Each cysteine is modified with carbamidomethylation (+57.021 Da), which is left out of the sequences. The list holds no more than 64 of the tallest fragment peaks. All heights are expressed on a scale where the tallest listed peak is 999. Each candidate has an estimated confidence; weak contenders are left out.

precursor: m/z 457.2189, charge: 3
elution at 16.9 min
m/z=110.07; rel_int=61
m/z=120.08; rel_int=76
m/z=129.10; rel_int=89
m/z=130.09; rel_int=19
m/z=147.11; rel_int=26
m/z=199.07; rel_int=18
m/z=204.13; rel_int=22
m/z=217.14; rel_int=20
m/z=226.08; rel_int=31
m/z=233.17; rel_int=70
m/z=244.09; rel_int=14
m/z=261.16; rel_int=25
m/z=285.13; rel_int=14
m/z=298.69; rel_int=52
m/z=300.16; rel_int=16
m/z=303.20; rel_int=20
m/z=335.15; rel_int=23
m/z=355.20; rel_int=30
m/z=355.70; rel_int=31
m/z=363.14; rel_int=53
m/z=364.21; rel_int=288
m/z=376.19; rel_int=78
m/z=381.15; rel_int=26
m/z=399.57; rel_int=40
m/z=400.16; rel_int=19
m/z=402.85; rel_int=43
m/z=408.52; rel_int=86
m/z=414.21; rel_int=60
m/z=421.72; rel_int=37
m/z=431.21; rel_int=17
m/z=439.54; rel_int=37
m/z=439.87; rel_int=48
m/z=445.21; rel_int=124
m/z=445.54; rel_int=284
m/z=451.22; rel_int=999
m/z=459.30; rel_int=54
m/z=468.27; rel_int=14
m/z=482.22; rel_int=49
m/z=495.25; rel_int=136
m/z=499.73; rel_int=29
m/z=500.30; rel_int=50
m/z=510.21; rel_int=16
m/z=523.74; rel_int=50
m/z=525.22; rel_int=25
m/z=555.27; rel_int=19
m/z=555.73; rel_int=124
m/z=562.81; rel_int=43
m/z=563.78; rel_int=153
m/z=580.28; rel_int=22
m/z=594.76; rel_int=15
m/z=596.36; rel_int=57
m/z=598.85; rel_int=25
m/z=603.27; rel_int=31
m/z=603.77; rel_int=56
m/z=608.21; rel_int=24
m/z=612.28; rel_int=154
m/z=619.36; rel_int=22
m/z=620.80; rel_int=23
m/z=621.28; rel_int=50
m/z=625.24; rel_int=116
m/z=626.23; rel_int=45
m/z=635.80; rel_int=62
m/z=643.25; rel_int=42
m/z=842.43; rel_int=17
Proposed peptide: ENHFDMHRVGK, 0.99
Mods: none | Elemental formula: C58H88N20O17S | Theoretical neutral mass: 1368.6357 Da | Precursor error: -0.6 ppm | Intensity explained: 67% | Precursor neutral mass: 1368.635 Da | Residues the ladder does not order: none
Peak assignments: 451.22 precursor-18(3+); 364.21 y6(2+); 612.28 b10(2+); 563.78 y9(2+); 495.25 y8(2+); 625.24 b5-18; 129.10 y1-18; 376.19 y9(3+); 120.08 F immonium; 110.07 H immonium; 414.21 y10(3+); 596.36 y5; 603.77 b10-17(2+); 459.30 y4; 363.14 b3-18; 298.69 y5(2+); 626.23 b5-17; 643.25 b5; 421.72 y7(2+); 355.70 y6-17(2+); 603.27 b10-18(2+); 226.08 b2-18; 381.15 b3; 147.11 y1; 525.22 b8-18(2+); 620.80 y10(2+); 204.13 y2; 303.20 y3; 555.27 y9-17(2+); 400.16 int HFD; 130.09 y1-17; 842.43 y7; 510.21 b4-18; 244.09 b2; 285.13 int HF

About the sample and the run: Fragmentation used: HCD. Origin: chemical peptide synthesis.